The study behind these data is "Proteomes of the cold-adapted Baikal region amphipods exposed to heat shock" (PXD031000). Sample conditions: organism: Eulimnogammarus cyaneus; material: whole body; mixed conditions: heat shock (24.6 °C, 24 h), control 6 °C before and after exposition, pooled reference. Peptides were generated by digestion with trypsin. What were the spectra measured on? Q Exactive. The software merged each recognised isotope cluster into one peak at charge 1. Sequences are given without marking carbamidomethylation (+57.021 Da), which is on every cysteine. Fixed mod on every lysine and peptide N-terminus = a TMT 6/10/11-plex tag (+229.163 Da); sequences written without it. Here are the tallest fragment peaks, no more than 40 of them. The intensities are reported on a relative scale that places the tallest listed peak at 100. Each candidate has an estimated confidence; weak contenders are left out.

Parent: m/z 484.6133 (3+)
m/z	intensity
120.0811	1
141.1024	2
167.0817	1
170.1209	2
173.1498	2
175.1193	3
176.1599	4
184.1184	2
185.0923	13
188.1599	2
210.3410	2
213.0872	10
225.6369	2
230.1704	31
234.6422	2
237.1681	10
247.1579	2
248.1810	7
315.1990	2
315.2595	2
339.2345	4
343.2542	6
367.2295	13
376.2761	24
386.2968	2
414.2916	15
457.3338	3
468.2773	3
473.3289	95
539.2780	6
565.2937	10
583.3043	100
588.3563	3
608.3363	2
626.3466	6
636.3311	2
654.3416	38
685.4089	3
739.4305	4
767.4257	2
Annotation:
| m/z | ion |
|---|---|
| 184.1184 | b1++ |
| 185.0923 | int PD-CO |
| 213.0872 | int PD |
| 225.6369 | b2-H2O++ |
| 230.1704 | tag ion |
| 234.6422 | b2++ |
| 237.1681 | y2++ |
| 339.2345 | a1 |
| 367.2295 | b1 |
| 376.2761 | y1 |
| 468.2773 | b2 |
| 473.3289 | y2 |
| 565.2937 | b3-H2O |
| 583.3043 | b3 |
| 588.3563 | y3 |
| 626.3466 | a4 |
| 636.3311 | b4-H2O |
| 654.3416 | b4 |
| 685.4089 | y4 |
| 739.4305 | a5 |
| 767.4257 | b5 |
Hits: {"HTDAIPDPK": "almost certain"}
Formula: C59[13C]8H108N14[15N]2O19; Calculated mass: 1450.8186 Da; Error: -0.3 ppm; Bond coverage: 8 of 8; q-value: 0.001; Observed mass: 1450.818 Da; Stretches of unproven order: none